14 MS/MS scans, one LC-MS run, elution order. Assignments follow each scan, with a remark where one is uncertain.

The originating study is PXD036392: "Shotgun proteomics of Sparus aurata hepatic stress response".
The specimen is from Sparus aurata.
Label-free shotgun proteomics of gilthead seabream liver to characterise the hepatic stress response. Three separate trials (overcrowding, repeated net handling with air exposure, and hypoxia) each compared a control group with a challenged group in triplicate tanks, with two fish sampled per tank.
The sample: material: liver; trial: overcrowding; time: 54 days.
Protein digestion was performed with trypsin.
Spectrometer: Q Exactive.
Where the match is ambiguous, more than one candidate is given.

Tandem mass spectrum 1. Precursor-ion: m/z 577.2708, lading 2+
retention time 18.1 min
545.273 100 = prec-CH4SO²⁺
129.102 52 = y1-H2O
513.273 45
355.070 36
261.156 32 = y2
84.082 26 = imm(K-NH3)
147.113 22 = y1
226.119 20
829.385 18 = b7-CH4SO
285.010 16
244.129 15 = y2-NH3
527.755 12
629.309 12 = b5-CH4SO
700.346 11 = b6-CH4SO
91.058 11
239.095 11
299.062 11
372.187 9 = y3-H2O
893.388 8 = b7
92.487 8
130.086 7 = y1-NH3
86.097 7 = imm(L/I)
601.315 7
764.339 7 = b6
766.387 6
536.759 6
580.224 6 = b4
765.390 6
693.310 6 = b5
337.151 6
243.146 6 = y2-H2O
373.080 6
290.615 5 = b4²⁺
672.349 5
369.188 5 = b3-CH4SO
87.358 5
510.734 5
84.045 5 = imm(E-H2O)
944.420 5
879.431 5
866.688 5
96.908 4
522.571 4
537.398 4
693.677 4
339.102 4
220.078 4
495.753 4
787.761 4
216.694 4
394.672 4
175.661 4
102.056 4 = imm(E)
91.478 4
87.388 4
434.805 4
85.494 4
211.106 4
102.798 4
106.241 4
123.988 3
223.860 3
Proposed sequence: RM[+15.9949]EM[+15.9949]LAENK (prob. 0.99)

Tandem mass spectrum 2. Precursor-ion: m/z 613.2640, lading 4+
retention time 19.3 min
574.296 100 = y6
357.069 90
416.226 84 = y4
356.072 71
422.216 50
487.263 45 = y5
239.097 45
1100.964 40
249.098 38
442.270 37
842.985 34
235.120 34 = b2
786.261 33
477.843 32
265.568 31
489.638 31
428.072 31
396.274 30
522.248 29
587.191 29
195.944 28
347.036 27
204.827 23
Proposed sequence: HPQPEADSGGNHC[+57.0215]TTSAESAGPSR (prob. 0.60)

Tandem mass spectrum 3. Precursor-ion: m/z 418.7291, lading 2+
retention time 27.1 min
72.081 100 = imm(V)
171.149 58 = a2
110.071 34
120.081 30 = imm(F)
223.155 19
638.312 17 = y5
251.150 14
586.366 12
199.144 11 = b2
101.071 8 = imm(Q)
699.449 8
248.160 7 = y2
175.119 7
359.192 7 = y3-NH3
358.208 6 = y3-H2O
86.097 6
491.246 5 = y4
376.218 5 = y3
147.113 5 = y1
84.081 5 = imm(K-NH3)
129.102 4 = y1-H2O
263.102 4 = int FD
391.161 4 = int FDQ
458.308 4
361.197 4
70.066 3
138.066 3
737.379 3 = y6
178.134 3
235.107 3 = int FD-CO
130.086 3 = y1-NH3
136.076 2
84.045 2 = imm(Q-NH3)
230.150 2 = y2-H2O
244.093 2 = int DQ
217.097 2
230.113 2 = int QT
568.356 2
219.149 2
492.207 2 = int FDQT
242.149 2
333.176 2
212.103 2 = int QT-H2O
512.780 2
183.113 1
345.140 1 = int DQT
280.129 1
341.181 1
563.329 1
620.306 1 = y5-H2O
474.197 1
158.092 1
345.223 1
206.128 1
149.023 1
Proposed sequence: VVFDQTK (prob. 0.99)

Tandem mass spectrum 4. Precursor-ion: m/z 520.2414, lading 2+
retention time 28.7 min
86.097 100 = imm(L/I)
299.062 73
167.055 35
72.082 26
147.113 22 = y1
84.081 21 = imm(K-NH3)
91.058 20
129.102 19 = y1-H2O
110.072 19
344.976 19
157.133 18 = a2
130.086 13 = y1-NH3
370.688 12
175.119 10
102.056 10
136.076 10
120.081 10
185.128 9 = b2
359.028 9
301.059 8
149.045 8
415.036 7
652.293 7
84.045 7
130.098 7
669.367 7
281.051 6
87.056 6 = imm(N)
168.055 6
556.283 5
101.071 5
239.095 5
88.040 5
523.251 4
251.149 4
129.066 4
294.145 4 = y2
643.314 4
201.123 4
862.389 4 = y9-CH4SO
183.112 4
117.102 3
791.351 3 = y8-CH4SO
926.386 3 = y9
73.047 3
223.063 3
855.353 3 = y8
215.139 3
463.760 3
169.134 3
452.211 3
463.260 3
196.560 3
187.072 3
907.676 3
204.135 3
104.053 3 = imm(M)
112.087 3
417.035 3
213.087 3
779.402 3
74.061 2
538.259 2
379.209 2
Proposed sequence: IAGNMGMAM[+15.9949]K (prob. 0.45); or IAGNM[+15.9949]GMAMK (prob. 0.30); or IAGNMGM[+15.9949]AMK (prob. 0.15)

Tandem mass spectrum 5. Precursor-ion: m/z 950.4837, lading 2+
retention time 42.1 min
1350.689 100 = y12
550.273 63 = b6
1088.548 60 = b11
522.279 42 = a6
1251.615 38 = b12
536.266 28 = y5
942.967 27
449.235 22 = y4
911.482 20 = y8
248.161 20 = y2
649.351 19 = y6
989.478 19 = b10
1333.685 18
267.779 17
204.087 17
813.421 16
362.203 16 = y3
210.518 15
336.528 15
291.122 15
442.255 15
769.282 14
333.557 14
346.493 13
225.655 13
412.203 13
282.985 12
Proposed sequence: AAVGNHPVQDVYLSSNTK (prob. 0.90)

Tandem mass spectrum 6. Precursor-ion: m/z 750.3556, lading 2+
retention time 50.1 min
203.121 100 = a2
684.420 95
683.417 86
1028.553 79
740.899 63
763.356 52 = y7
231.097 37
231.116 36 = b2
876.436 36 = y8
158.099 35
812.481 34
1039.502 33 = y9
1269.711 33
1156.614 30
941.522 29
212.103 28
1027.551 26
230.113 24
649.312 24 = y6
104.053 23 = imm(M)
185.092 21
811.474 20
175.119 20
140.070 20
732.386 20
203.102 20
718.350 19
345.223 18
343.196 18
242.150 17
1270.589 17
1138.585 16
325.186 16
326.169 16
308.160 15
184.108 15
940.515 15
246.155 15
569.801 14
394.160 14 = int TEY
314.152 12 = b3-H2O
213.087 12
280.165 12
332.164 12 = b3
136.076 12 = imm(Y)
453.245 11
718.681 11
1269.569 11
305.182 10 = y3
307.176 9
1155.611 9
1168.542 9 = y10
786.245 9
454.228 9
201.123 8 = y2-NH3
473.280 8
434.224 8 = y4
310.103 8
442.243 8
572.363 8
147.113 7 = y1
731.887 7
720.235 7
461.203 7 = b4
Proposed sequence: MVTEYLNSQESAK (prob. 0.99)

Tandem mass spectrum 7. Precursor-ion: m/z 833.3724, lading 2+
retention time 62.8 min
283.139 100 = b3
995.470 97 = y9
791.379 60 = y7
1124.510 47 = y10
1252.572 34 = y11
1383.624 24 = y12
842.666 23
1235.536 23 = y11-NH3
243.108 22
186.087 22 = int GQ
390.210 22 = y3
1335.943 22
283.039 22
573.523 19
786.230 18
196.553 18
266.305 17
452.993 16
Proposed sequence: PGQMQEGFGC[+57.0215]AITNR (prob. 0.90)

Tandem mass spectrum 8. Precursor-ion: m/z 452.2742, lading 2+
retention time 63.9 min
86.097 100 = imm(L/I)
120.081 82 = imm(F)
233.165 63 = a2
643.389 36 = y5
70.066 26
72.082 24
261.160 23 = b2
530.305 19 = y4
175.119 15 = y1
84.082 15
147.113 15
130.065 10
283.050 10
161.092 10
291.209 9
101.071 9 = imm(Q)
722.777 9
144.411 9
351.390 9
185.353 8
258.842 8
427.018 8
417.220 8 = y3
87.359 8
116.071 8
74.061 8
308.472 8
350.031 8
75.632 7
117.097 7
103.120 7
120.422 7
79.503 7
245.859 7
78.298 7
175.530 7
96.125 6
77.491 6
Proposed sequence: FILIQNR (prob. 0.55)

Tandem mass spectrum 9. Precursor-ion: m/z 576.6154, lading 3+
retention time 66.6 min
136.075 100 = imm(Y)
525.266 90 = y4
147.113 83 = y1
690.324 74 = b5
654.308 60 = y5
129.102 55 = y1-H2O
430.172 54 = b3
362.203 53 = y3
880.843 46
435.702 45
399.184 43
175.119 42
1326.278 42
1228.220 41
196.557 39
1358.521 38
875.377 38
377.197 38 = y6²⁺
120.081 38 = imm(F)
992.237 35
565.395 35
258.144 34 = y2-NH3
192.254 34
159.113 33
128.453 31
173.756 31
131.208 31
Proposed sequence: YEHIFPTSVEYSQK (prob. 0.99)

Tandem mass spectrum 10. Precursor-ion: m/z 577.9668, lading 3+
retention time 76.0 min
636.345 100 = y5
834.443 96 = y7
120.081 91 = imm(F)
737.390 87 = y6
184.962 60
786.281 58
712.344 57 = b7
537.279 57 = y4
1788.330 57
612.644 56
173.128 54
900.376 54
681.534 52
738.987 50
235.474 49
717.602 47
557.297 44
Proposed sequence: KPGDWGAVSPTVQSFR (prob. 0.90)

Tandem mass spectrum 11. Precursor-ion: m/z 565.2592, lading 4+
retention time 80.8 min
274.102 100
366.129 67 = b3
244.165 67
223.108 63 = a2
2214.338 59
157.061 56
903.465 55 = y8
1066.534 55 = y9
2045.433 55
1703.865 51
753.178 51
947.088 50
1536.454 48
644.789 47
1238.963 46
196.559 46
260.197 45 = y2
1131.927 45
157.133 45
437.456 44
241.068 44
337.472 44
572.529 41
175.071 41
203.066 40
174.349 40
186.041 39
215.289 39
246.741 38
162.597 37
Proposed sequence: YSDALEDGGFHYGFNSTHLK (prob. 0.60)

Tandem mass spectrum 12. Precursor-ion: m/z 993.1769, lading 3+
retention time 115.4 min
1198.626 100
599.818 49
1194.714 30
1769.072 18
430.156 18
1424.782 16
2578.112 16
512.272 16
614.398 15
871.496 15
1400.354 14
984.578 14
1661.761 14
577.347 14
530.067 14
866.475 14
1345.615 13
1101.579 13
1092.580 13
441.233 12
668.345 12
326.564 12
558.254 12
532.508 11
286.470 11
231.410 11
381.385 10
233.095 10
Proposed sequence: no peptide assigned

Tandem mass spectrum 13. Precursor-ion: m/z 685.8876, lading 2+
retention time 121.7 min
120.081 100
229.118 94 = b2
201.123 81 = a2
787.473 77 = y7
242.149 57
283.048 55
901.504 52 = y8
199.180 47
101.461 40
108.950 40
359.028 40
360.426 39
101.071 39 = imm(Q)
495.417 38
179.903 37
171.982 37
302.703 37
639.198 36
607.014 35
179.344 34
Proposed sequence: DLLQNPLLYGPK (prob. 0.90)

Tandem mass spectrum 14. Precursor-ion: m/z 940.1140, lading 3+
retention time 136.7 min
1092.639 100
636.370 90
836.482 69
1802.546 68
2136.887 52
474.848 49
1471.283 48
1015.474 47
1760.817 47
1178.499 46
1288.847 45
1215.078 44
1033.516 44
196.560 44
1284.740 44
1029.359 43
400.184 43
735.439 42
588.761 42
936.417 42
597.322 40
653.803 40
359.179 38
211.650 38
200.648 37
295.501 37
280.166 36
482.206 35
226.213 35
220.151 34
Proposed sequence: no confident match